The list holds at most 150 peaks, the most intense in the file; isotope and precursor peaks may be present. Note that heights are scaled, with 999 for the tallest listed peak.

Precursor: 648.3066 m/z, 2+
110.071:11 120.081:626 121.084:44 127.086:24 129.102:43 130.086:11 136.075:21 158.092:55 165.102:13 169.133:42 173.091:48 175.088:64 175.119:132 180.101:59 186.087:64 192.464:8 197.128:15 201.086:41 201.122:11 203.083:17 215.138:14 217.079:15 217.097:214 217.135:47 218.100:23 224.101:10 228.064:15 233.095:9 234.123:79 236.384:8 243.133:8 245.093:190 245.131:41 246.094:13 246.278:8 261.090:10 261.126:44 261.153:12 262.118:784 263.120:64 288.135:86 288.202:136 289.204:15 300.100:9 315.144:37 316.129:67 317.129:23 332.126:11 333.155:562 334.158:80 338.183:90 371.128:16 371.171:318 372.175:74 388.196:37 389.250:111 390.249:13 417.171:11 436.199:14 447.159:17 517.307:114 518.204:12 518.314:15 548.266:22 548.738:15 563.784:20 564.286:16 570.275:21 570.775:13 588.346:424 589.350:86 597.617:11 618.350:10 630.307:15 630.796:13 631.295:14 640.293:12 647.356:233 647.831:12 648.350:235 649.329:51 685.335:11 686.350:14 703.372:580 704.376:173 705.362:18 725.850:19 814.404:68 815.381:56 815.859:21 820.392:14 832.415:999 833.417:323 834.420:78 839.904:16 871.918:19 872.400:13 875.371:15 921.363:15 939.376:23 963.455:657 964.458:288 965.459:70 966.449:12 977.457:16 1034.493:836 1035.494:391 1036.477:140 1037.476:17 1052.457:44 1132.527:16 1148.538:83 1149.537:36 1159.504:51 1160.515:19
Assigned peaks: 175.119 -> y1 +R; 288.202 -> y2 +L; 389.250 -> y3 +T; 517.307 -> y4 +Q; 588.346 -> y5 +A; 703.372 -> y6 +D; 832.415 -> y7 +E; 963.455 -> y8 +M; 1034.493 -> y9 +A; 1148.538 -> y10 +N; 262.118 -> b2 +FN; 333.155 -> b3 +A; 158.092 -> y1-17; 686.350 -> y6-17; 814.404 -> y7-18; 815.381 -> y7-17; 245.093 -> b2-17; 315.144 -> b3-18; 316.129 -> b3-17; 234.123 -> a2; 175.088 -> int. AM-28; 186.087 -> int. NA; 197.128 -> int. TL-18; 203.083 -> int. AM; 215.138 -> int. TL; 233.095 -> int. ME-28; 261.090 -> int. ME; 317.129 -> int. NAM; 332.126 -> int. AME; 120.081 -> F immonium; 121.084 -> F immonium isotope; 246.094 -> b2-17 isotope; 263.120 -> b2 isotope; 289.204 -> y2 isotope; 334.158 -> b3 isotope; 390.249 -> y3 isotope; 518.314 -> y4 isotope; 589.350 -> y5 isotope; 704.376 -> y6 isotope; 833.417 -> y7 isotope; 834.420 -> y7 2nd isotope; 964.458 -> y8 isotope; 965.459 -> y8 2nd isotope; 1035.494 -> y9 isotope; 1149.537 -> y10 isotope
Match: FNAMEDAQTLR [99%]
Modified residues: none
Chemical formula: C54H86N16O19S
Precursor error: +0.8 ppm
Intensity explained: 76%
Cleavages seen: 10 of 10
Source protein: Annexin A4 (ANXA4, P09525)
Protein positions: 14-24
Order not shown by the fragments: none

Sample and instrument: Species of origin: Homo sapiens. For these spectra the fragmentation method was HCD.